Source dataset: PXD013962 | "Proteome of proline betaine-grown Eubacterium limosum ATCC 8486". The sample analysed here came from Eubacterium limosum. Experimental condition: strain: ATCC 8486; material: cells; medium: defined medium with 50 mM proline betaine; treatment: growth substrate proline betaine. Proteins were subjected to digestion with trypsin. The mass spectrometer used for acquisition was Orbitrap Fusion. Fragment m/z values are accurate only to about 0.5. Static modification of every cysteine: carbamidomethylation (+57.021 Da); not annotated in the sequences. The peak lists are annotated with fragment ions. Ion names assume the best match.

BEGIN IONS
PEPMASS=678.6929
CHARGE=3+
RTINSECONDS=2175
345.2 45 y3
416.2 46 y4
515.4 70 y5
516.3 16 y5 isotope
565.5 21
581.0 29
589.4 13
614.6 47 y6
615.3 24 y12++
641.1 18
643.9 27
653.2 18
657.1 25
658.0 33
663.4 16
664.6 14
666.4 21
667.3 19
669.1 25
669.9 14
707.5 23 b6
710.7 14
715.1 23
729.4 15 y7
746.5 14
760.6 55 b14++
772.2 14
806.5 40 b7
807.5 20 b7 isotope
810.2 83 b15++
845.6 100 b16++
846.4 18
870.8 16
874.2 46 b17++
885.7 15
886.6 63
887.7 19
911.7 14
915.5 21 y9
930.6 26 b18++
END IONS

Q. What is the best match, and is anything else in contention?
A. LFGEFLVNAQGEDVVAGIR [99%]

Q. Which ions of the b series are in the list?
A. b6, b7, b14, b15, b16, b17 and b18.

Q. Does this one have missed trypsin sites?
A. None were missed.

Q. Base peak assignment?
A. The peak at m/z 845.6 is the ion b16++, which here means the first 16 residues (LFGEFLVNAQGEDVVA), charge 2+.